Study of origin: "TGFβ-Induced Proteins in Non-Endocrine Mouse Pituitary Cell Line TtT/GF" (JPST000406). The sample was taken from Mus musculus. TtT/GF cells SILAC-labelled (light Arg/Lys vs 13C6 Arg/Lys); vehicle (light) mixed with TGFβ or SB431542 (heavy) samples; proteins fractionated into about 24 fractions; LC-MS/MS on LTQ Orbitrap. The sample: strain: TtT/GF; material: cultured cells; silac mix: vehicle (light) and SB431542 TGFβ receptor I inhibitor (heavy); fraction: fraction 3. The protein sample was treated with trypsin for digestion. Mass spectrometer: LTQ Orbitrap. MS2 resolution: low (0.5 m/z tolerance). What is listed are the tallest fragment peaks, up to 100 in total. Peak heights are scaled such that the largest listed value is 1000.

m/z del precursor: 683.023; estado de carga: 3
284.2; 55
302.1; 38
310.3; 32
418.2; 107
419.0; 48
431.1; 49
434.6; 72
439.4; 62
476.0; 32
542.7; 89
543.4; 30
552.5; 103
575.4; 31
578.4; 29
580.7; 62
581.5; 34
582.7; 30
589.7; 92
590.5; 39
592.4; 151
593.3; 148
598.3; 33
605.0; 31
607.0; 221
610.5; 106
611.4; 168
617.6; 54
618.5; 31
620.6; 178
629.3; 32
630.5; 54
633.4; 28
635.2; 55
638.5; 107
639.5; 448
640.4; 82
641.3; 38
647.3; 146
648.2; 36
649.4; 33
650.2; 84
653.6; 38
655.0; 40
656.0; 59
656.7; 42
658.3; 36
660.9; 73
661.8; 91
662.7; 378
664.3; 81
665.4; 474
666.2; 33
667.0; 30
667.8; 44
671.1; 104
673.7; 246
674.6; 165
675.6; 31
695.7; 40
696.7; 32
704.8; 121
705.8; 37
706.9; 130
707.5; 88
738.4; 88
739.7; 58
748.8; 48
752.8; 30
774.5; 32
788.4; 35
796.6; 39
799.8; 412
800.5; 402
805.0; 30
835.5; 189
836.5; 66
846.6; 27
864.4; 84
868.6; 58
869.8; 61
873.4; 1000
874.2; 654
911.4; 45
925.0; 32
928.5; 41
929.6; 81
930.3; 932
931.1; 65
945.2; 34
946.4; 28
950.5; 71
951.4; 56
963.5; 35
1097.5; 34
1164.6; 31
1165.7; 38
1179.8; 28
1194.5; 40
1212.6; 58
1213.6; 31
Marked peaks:
| m/z | ion |
|---|---|
| 310.3 | y2 |
| 439.4 | y3 |
| 476.0 | y8++ |
| 552.5 | y4 |
| 592.4 | y10++ |
| 607.0 | b10++ |
| 620.6 | y15+++ |
| 639.5 | y5 |
| 640.4 | y5 M+1 |
| 650.2 | y11++ |
| 704.8 | b12++ |
| 706.9 | y12++ |
| 738.4 | y6 |
| 799.8 | y13++ |
| 835.5 | y7 |
| 836.5 | y7 M+1 |
| 864.4 | b7 |
| 873.4 | y14++ |
| 930.3 | y15++ |
| 950.5 | y8 |
| 963.5 | b8 |
| 1212.6 | b10 |
| 1213.6 | b10 M+1 |
Best match: TSIFWNDVK[Label:13C(6)]DPVSIEER[Label:13C(6)]
Est. probability: 99%
Mods: a heavy SILAC label on K9 and a heavy SILAC label on R17
Elemental formula: C79[13C]12H139N23O30
Theoretical neutral mass: 2046.0461 Da
Intensity explained: 43%
Backbone bonds with an ion: 14 of 16
Species: Mus musculus
Measured neutral mass: 2046.047 Da
Residues whose order the peaks leave open: T1-S2, E16-R17